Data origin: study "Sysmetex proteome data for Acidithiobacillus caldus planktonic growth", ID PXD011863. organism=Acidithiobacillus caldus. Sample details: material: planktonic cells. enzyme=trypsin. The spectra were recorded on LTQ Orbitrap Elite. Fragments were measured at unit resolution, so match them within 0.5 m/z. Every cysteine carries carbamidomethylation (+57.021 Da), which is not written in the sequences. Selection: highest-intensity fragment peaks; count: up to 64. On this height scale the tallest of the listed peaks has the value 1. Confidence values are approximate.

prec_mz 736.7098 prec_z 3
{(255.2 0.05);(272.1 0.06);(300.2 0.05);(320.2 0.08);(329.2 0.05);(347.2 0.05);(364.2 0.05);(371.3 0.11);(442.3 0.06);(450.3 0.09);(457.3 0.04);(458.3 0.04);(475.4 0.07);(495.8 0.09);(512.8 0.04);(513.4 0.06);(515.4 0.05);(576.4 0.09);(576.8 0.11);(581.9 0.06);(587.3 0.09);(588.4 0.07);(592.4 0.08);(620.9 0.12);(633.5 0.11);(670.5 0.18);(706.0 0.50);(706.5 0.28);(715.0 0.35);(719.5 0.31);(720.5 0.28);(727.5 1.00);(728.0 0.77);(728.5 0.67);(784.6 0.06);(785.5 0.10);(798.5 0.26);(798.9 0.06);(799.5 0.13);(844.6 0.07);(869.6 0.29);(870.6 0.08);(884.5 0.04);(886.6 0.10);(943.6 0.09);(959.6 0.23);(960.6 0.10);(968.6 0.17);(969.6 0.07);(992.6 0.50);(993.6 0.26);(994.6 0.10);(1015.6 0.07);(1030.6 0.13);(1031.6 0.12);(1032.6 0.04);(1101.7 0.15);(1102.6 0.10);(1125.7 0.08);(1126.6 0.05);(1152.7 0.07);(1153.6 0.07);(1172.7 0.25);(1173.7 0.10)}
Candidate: IRDEADN[Deamidated]GAPTVVAAPDSPLAK [40%] / other [60%]
Explained peaks:
| m/z | ion |
|---|---|
| 515.4 | y5 |
| 727.5 | y7 +PD |
| 364.2 | y7(2+) |
| 798.5 | y8 +A |
| 869.6 | y9 +A |
| 968.6 | y10 +V |
| 633.5 | y13(2+) +PTV |
| 943.6 | b9 |
| 620.9 | b12(2+) +PTV |
| 670.5 | b13(2+) +V |
| 706.0 | b14(2+) +A |
| 870.6 | y9+i |
| 969.6 | y10+i |